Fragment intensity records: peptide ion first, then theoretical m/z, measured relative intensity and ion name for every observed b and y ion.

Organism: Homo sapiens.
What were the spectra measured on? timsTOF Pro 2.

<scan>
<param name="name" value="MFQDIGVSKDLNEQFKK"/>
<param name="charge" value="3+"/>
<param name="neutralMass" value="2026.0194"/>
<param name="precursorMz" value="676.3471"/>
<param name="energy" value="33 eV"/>
<mz>407.1747 503.7549 522.2017 550.3348 618.8328 696.8777 810.9332 874.9625 906.5043 1021.5313 1236.6583</mz>
<rel_int>999 314 112 606 236 404 112 932 483 123 157</rel_int>
<ann>"b3" "b9++" "b4" "y4" "y10++" "y12++" "y14++" "y15++" "y7" "y8" "y10"</ann>
</scan>

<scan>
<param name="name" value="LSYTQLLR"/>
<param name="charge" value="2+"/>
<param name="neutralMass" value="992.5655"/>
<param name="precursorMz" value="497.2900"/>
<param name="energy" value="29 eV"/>
<mz>401.2871 529.3456 630.3933 706.3770 793.4567 880.4887</mz>
<rel_int>999 413 792 190 861 379</rel_int>
<ann>"y3" "y4" "y5" "b6" "y6" "y7"</ann>
</scan>

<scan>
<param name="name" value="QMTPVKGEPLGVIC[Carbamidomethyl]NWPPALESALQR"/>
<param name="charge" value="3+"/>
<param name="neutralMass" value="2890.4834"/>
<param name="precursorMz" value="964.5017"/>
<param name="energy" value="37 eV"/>
<mz>303.1775 361.1540 487.2987 492.7773 541.2892 541.3036 557.2752 569.7999 574.3307 619.3341 634.3433 675.8762 685.3702 703.3734 755.8915 771.3801 812.9129 816.4574 905.9526 905.9670 954.4789 968.4870 984.5472 1038.5239 1075.5568 1081.5710 1081.6000 1138.5925 1237.6609 1267.6793 1316.6995 1350.7450 1359.1931 1381.7223</mz>
<rel_int>322 129 251 393 574 999 180 200 180 303 264 406 174 303 148 400 464 284 303 284 303 168 219 64 148 84 921 64 161 161 64 84 245 142</rel_int>
<ann>"y2" "b3" "y4" "y9++" "b10++" "y10++" "b5" "b11++" "y5" "b12++" "y11++" "b13++" "b6" "y6" "b14++" "y13++" "b15++" "y7" "b16++" "y16++" "b17++" "b9" "y9" "b19++" "y19++" "b10" "y10" "b11" "b12" "y11" "y24++" "b13" "b25++" "y12"</ann>
</scan>

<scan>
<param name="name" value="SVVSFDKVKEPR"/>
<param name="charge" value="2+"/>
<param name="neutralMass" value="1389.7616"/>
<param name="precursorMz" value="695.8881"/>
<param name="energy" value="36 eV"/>
<mz>272.1717 401.2143 756.4727 862.4669 1105.6000 1119.6045 1204.6685</mz>
<rel_int>935 999 967 935 709 387 806</rel_int>
<ann>"y2" "y3" "y6" "b8" "y9" "b10" "y10"</ann>
</scan>

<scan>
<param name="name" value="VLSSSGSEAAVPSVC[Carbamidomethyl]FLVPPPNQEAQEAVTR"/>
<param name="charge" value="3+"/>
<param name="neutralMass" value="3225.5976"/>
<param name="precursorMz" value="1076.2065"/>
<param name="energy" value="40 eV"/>
<mz>276.1666 446.2722 575.3148 618.3093 670.3337 718.8600 768.3943 774.4105 818.3890 889.4261 903.4531 988.4946 1120.0624 1169.5967 1271.6478 1339.6600 1436.7129 1691.8309</mz>
<rel_int>461 60 136 60 244 999 299 54 282 195 60 679 114 195 119 54 423 125</rel_int>
<ann>"y2" "y4" "y5" "b7" "y12++" "y13++" "y14++" "y7" "b9" "b10" "y8" "b11" "y20++" "y21++" "b14" "y12" "y13" "b17"</ann>
</scan>

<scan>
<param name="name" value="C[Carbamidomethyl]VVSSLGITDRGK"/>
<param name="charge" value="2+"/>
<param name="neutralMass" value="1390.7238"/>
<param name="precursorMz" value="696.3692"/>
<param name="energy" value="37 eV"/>
<mz>260.1064 359.1747 576.3100 689.3940 746.4155 946.5316 1033.5636 1132.6321</mz>
<rel_int>894 421 631 193 491 736 999 859</rel_int>
<ann>"b2" "b3" "y5" "y6" "y7" "y9" "y10" "y11"</ann>
</scan>

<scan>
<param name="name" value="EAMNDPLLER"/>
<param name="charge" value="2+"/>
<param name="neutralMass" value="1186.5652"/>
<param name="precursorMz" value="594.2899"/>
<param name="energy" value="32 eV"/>
<mz>304.1616 417.2456 530.3297 627.3824 742.4094 856.4523 987.4928 1058.5299</mz>
<rel_int>206 127 426 999 393 366 173 127</rel_int>
<ann>"y2" "y3" "y4" "y5" "y6" "y7" "y8" "y9"</ann>
</scan>

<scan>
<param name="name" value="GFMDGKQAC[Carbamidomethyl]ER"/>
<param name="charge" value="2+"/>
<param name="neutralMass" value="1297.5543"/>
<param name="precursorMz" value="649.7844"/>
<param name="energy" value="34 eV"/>
<mz>336.1376 464.1922 535.2293 636.2810 663.2879 764.3396 791.3829 848.4043 963.4313 995.4073 1094.4718</mz>
<rel_int>999 444 870 481 870 943 185 647 906 185 611</rel_int>
<ann>"b3" "y3" "y4" "b6" "y5" "b7" "y6" "y7" "y8" "b9" "y9"</ann>
</scan>

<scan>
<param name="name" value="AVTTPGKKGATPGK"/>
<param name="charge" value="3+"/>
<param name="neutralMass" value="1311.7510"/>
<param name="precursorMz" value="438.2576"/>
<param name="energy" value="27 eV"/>
<mz>272.1605 301.1870 393.7452 402.2347 422.2560 456.2691 470.7823 473.2718 521.3062 530.2933 571.8300 658.3882 786.4832 843.5047 940.5574</mz>
<rel_int>190 487 237 47 43 190 999 90 409 504 202 146 202 194 289</rel_int>
<ann>"b3" "y3" "y8++" "y4" "y9++" "b10++" "y10++" "y5" "y11++" "y6" "y12++" "y7" "y8" "y9" "y10"</ann>
</scan>